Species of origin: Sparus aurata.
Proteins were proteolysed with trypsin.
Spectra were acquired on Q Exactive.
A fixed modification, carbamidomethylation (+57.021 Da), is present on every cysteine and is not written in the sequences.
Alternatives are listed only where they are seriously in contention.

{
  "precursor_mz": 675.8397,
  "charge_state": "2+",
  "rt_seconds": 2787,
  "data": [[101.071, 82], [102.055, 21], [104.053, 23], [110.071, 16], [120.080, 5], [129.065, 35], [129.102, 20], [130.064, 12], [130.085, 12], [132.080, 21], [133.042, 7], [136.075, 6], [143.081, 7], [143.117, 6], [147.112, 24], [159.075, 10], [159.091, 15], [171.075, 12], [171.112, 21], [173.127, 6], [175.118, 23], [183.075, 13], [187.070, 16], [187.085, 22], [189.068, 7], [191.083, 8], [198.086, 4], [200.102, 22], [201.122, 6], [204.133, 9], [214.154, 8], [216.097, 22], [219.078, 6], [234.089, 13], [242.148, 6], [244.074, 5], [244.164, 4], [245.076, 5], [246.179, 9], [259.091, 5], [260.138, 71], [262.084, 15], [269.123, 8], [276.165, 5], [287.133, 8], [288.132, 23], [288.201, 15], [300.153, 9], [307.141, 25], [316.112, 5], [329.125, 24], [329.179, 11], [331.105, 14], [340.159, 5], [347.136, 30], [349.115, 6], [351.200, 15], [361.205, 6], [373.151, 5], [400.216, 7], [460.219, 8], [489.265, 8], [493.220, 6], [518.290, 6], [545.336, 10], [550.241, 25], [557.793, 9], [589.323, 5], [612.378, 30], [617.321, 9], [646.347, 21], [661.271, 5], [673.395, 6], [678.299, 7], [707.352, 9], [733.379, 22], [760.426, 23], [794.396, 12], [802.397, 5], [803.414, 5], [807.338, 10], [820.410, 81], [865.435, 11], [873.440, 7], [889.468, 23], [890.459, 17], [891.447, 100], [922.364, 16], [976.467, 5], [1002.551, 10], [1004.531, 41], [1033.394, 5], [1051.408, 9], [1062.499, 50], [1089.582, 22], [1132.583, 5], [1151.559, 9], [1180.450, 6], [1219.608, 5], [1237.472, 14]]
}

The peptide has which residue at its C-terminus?
R = arginine.

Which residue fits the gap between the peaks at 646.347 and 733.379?
Gap: 87.032 | Match: serine (S) | Residue mass: 87.032

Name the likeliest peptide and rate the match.
MSQLASSGATELR
Confidence: 99%
Runners-up: nothing close

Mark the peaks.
{"y1": 175.118, "y2": 288.201, "y4": 518.290, "y5": 589.323, "y6": 646.347, "y7": 733.379, "y8": 820.410, "y9": 891.447, "y10": 1004.531, "y11": 1132.583, "y12": 1219.608, "b2": 219.078, "b3": 347.136, "b4": 460.219, "y3-NH3": 400.216, "y8-H2O": 802.397, "y9-H2O": 873.440, "y11-H2O 2+": 557.793, "b3-H2O": 329.125, "a2": 191.083, "internal-SGA-H2O": 198.086, "internal-SGA": 216.097, "internal-SQL": 329.179, "imm Q": 101.071, "imm E": 102.055, "imm M": 104.053}

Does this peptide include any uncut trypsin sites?
No missed sites.

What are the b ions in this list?
b2, b3 and b4.

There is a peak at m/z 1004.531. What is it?
The identity of the m/z 1004.531 peak is y10: the last 10 residues (LASSGATELR), charge 1+.